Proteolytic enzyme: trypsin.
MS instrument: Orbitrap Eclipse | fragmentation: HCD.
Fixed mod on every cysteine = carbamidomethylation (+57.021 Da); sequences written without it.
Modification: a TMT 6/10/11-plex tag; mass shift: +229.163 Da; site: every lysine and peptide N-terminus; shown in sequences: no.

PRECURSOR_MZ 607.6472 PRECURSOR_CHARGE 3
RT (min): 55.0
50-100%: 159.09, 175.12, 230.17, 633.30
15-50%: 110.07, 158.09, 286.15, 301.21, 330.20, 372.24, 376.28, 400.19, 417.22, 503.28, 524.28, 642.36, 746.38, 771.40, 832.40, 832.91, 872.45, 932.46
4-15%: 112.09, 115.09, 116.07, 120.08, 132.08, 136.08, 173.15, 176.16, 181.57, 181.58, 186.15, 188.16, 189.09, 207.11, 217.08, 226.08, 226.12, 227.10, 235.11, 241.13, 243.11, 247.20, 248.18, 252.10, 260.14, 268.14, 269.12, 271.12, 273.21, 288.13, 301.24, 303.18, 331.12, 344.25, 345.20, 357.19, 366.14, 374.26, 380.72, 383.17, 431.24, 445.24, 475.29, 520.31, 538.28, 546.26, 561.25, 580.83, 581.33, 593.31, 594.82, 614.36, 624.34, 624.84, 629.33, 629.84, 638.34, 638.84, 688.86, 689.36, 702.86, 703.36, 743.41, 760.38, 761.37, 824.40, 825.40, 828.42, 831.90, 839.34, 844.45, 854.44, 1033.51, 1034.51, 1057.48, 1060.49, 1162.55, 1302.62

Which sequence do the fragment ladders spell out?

The precursor sits at m/z 607.6472 with charge 3+, so the neutral mass is 1819.920 Da.

We read the y series from the C-terminus, starting from water plus a proton (19.018):
y1 175.12: +156.10 = R
y2 303.18: +128.06 = Q
y3 417.22: +114.04 = N
y4 546.26: +129.04 = E
y5 633.30: +87.04 = S
y6 746.38: +113.08 = L/I
y7 932.46: +186.08 = W
y8 1033.51: +101.05 = T
y9 1162.55: +129.04 = E
How far from the last y ion to MH+? 658.38 = a gap (residues unknown)

The b ladder begins at 1.007 (a proton) and is read from the N-terminus:
b1 301.21: +300.20 = A with the terminal +229.16
b2 372.24: +71.03 = A
b3 503.28: +131.04 = M

Across the two ladders, b 503.28 to the complement of y 1162.55: 156.10 = R

The spectrum matches AAMRETWLSENQR, whose calculated mass is 1819.920 Da. The mass differences alone cannot distinguish L from I.

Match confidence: confident
Peak assignments: 175.12: y1, 303.18: y2, 417.22: y3, 546.26: y4, 633.30: y5, 746.38: y6, 932.46: y7, 1033.51: y8, 1162.55: y9, 301.21: b1, 372.24: b2, 503.28: b3, 330.20: b4++, 445.24: b6++, 538.28: b7++, 594.82: b8++, 638.34: b9++, 702.86: b10++, 158.09: y1-NH3, 286.15: y2-NH3, 400.19: y3-NH3, 642.36: b4-NH3, 771.40: b5-NH3, 872.45: b6-NH3, 629.33: b9-H2O++, 273.21: a1, 344.25: a2, 475.29: a3, 189.09: int(SE-CO), 217.08: int(SE), 243.11: int(NQ), 260.14: int(TW-CO), 288.13: int(TW), 331.12: int(SEN), 112.09: imm. R-NH3, 159.09: imm. W, 230.17: whole tag, 629.84: b9-H2O++ iso1, 703.36: b10++ iso1, 1034.51: y8 iso1